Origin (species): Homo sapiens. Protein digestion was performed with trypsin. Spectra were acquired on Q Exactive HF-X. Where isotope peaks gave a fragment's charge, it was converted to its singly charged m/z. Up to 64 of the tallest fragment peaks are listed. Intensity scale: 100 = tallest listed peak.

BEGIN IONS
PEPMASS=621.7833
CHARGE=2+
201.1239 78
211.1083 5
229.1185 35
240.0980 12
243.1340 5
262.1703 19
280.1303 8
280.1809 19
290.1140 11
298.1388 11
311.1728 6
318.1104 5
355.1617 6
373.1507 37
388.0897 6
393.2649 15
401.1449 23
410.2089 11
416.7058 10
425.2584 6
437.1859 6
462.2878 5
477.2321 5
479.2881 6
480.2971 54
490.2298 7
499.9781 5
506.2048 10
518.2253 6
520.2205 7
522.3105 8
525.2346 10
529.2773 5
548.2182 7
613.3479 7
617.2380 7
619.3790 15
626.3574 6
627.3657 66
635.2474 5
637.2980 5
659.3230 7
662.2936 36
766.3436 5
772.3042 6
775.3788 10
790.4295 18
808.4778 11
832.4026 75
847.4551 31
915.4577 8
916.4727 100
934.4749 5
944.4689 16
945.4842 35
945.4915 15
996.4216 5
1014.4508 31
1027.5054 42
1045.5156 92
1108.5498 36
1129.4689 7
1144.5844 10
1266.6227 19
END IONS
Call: VES(ph)GYFSLEK(+4)
Match probability: 0.99
Modified residues: phosphorylation on S3 and a SILAC label on K10
Calculated monoisotopic mass: 1241.5519 Da
Intensity explained: 51%
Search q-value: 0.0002
From protein: Myosin phosphatase Rho-interacting protein (MPRIP, Q6WCQ1)
Protein's organism: Homo sapiens
Order not shown by the fragments: V1-E2, E9-K10
Peaks accounted for:
916.4727 y8-H3PO4
1045.5156 y9-H3PO4
201.1239 a2
627.3657 y5
480.2971 y4
229.1185 b2
1014.4508 y8
847.4551 y7
280.1809 y2
262.1703 y2-H2O
790.4295 y6
393.2649 y3
298.1388 b3-H3PO4
355.1617 b4-H3PO4
518.2253 b5-H3PO4
388.0897 internal S(ph)GY
211.1083 b2-H2O
477.2321 internal FSLE
243.1340 internal LE
462.2878 y4-H2O